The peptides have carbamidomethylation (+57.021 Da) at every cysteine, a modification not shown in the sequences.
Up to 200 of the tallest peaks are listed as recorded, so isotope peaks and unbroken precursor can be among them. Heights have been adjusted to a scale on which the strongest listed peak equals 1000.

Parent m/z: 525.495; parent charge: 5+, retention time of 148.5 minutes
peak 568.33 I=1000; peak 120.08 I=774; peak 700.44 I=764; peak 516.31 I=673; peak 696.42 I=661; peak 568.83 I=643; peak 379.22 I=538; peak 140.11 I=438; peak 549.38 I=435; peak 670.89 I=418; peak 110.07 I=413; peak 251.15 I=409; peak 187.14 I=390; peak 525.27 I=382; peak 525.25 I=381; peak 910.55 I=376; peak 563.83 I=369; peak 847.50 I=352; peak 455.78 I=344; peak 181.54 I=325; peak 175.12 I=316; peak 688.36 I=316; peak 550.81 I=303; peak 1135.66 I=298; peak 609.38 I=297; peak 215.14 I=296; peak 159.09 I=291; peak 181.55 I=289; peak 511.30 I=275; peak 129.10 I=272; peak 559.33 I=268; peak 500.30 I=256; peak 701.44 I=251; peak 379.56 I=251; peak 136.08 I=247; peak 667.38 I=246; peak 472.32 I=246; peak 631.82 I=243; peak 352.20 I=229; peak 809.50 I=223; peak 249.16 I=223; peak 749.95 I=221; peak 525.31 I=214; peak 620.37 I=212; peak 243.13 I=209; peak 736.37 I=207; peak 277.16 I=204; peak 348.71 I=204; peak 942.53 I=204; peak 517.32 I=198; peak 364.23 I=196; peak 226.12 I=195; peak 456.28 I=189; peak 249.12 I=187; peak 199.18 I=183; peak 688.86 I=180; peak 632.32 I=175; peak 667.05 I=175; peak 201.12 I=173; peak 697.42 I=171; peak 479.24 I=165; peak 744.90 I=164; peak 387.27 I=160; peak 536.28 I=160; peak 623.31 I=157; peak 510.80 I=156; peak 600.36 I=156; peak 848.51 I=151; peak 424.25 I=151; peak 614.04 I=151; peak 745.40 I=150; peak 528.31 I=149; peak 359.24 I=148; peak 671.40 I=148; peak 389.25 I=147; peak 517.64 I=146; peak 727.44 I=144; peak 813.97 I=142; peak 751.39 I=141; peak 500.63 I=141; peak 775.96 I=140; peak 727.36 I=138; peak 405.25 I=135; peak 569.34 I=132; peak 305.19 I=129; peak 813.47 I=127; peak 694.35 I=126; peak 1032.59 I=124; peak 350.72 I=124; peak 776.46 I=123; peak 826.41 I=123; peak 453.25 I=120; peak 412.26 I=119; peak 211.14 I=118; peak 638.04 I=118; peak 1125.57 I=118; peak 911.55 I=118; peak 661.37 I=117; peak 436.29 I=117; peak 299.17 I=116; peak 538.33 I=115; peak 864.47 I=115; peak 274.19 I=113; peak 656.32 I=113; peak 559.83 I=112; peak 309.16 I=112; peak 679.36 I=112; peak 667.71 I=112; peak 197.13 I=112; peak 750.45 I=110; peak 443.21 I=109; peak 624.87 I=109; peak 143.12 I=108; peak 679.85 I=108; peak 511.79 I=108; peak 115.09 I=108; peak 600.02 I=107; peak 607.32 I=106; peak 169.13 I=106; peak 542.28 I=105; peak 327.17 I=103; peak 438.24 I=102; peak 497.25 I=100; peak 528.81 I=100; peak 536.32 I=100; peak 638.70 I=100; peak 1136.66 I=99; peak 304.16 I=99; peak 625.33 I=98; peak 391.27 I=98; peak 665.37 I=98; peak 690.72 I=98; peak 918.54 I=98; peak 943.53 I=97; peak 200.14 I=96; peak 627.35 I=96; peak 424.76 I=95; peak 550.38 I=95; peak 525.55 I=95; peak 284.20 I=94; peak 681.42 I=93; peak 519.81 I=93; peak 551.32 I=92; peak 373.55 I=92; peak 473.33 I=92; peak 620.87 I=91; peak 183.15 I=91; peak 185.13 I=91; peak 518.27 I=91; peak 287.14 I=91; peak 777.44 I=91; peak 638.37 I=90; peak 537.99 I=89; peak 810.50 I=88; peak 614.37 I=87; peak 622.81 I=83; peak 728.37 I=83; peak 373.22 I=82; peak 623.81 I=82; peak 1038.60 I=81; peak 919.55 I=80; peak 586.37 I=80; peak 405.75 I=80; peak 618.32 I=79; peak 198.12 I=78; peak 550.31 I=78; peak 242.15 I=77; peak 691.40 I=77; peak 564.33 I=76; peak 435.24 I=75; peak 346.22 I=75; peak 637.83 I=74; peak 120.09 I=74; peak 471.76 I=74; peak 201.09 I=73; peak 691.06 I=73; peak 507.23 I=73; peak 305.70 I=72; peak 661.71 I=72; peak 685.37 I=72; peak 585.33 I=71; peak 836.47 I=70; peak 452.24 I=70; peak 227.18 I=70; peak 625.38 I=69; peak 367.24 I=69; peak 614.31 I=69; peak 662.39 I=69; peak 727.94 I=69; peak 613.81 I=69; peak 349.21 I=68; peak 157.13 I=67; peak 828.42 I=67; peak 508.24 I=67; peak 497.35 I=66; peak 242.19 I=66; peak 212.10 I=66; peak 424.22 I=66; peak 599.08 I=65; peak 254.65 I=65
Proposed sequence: TLHTTASNWLHLIPQTLSHLK(+56.03)R - 90%
Mods: propionylation on K21; Chemical formula: C119H191N35O32; Bond coverage: 20 of 21; Precursor neutral mass: 2622.439 Da
Peak identities:
ion	m/z
Imm-H	110.07
Imm-W	159.09
y1	175.12
int(IP-CO)	183.15
a2	187.14
b2-H2O	197.13
int(PQ-CO)	198.12
int(LI-CO)	199.18
int(LS)	201.12
int(IP)	211.14
b2	215.14
int(PQ)	226.12
int(LI)	227.18
int(LH)	251.15
b6-H2O^2	304.16
y4^2	305.19
y4^2+i	305.70
int(PQT-H2O)	309.16
int(PQT)	327.17
y5^2	348.71
y5^2+i	349.21
b3	352.20
y2	359.24
int(LHL)	364.23
y9^3	379.22
y9^3+i	379.56
y6^2	405.25
y6^2+i	405.75
b4-H2O	435.24
b4	453.25
y7^2	455.78
y7^2+i	456.28
y3	472.32
y3+i	473.33
y12^3	500.30
y12^3+i	500.63
y8-H2O^2	510.80
y8-NH3^2	511.30
y8-NH3^2+i	511.79
y8^2	519.81
b5-H2O	536.28
y13^3	537.99
y13^3+i	538.33
int(WLHL)	550.31
y9-H2O^2	559.33
y9-H2O^2+i	559.83
y9^2	568.33
y9^2+i	568.83
y9^2+2i	569.34
y14^3	600.02
y14^3+i	600.36
b6-H2O	607.32
y4	609.38
b11-H2O^2	622.81
b11-NH3^2	623.31
b11-NH3^2+i	623.81
y10^2	624.87
b6	625.33
y10^2+i	625.38
b11^2	631.82
b11^2+i	632.32
y15^3	638.04
y15^3+i	638.37
y15^3+2i	638.70
y16^3	667.05
y16^3+i	667.38
y16^3+2i	667.71
b12-H2O^2	679.36
b12-H2O^2+i	679.85
y11^2	681.42
b12^2	688.36
b12^2+i	688.86
y17^3	690.72
y17^3+i	691.06
y17^3+2i	691.40
b7-H2O	694.35
y5	696.42
y5+i	697.42
b13^2	744.90
b13^2+i	745.40
y12^2	749.95
y12^2+i	750.45
y6	809.50
y6+i	810.50
b8	826.41
y7	910.55
y7+i	911.55
y8	1038.60
b10	1125.57
y9	1135.66
y9+i	1136.66

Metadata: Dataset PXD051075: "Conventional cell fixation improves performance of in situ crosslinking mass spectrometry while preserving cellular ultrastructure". The study covers Escherichia coli and Homo sapiens. Recorded for this sample: strain: A549; material: cells; treatment: 4% formaldehyde fixation; dose: 1 mM labeling reagent; time: 30 min labeling; medium: Ham's F-12K with 10% FBS. Proteins were cut into peptides with trypsin. Spectra were recorded on Orbitrap Eclipse using HCD fragmentation.